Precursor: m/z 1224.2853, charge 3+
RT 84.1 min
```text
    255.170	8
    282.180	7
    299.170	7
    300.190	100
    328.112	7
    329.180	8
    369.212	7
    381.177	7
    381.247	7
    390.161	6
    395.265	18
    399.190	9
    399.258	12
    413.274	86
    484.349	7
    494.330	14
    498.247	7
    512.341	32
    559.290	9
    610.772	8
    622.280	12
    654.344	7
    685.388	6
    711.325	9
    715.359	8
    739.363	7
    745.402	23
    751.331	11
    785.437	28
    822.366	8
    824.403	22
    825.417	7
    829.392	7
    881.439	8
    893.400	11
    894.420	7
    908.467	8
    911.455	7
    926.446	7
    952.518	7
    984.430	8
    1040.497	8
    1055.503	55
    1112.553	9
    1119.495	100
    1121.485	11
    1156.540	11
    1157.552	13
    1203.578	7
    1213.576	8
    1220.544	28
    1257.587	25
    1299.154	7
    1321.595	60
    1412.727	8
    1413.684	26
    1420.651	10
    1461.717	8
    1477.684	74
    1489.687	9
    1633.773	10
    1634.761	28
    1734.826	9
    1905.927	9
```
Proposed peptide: SVILVGDTPDDIQAAISAGITGVGVTTPEAAEM[Oxidation]QEAK
How sure: good
Modifications: oxidation on M33; Matched intensity: 70%; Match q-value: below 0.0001; Order not shown by the fragments: S1-I3, G6-T8, P9-D11, I12-I20, G22-V23, P28-E29, M33-K37
Peak identities: 622.280 y5 | 751.331 y6 | 822.366 y7 | 893.400 y8 | 1119.495 y10 | 1220.544 y11 | 610.772 y11^2+ | 1321.595 y12 | 1420.651 y13 | 1477.684 y14 | 1633.773 y16 | 1734.826 y17 | 300.190 b3 | 413.274 b4 | 512.341 b5 | 785.437 b8 | 1112.553 b11 | 329.180 y3-H2O | 1055.503 y10-CH4SO | 1156.540 y11-CH4SO | 1257.587 y12-CH4SO | 1413.684 y14-CH4SO | 282.180 b3-H2O | 395.265 b4-H2O | 494.330 b5-H2O | 484.349 a5 | 328.112 internal PDD | 1157.552 y11-CH4SO isotope

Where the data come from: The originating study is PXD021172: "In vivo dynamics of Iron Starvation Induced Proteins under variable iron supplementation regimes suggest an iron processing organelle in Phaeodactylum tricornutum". This one is from Phaeodactylum tricornutum. Sample details: material: cells. The protein sample was treated with trypsin for digestion. Which instrument? Q Exactive Plus.